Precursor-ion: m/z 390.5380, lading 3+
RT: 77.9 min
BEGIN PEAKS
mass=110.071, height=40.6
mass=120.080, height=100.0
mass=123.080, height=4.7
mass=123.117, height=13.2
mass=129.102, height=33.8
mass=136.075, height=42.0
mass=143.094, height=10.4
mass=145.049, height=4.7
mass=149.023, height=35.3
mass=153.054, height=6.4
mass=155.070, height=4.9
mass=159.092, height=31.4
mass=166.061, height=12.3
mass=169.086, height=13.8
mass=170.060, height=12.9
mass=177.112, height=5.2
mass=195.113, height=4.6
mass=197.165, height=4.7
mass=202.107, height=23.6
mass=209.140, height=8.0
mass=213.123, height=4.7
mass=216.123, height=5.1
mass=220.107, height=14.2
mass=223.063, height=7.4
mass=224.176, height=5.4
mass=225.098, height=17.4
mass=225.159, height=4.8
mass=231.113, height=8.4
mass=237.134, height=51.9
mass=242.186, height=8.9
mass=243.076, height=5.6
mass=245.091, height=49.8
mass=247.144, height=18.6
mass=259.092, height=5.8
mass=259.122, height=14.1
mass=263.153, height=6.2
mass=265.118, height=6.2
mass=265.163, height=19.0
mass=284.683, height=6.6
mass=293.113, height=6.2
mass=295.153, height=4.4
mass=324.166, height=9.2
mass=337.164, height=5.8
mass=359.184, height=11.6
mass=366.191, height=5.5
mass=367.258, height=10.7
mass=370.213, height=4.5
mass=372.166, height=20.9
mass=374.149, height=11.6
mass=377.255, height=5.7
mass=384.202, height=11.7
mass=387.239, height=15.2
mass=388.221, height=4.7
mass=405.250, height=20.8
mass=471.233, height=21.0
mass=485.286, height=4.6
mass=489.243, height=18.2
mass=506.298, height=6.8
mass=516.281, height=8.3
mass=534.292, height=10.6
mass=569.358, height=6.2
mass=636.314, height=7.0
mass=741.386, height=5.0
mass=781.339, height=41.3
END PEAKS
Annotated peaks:
  489.24 y(4)
  636.31 y(5) +F
  242.19 b(2) +KL
  405.25 b(3) +Y
  534.29 b(4) +E
  372.17 y(3)-H2O
  471.23 y(4)-H2O
  224.18 b(2)-H2O
  225.16 b(2)-NH3
  387.24 b(3)-H2O
  388.22 b(3)-NH3
  516.28 b(4)-H2O
  377.26 a(3)
  506.30 a(4)
  324.17 VHS internal
  384.20 FVH internal
  110.07 imm(H)
  120.08 imm(F)
  136.08 imm(Y)
ID: KLYEFVHSF
ID confidence: 99%
Mods: none; Precursor error: +0.4 ppm; Bond coverage: 4 of 8; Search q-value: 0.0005; Protein match: DnaJ homolog subfamily C member 22 (DNAJC22, Q8N4W6); Residues: 262-270; Taxon: Homo sapiens

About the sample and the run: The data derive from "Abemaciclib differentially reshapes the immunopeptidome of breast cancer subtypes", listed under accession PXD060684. This one is from Homo sapiens. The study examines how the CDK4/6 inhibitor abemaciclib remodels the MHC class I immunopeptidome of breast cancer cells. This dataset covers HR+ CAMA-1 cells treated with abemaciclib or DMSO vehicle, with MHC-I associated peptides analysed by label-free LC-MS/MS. Sample conditions: strain: CAMA-1; material: cell line; health: breast adenocarcinoma (HR+); treatment: abemaciclib. These peptides were analyzed without prior protease digestion. Run on LTQ FT.